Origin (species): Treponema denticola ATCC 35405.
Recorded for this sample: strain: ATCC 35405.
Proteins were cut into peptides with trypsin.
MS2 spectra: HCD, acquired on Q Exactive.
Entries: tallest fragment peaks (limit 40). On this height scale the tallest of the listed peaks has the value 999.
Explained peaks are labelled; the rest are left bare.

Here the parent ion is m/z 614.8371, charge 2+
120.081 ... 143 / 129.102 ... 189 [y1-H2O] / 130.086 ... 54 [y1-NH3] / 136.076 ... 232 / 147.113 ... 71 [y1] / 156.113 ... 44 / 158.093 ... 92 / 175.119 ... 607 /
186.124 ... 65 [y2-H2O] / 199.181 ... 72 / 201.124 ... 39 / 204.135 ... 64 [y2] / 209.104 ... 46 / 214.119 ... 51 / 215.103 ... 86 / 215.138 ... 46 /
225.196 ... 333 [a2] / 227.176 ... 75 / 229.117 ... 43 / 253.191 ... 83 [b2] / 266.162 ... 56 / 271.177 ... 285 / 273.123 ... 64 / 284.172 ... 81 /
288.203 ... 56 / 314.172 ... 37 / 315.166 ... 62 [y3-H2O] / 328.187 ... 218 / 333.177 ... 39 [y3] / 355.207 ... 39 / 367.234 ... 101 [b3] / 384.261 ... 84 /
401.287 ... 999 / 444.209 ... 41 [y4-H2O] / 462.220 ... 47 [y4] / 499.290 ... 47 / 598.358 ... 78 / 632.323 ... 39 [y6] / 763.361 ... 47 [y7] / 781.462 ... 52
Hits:
  (+26)-IINVMGLEEGK | 90%
Explained intensity: 25%
Protein match: Protein PyrBI (pyrBI, Q04595)
Position in protein: 406-416
Neutral mass: 1227.660 Da
Residues whose order the peaks leave open: I1-I2, G6-L7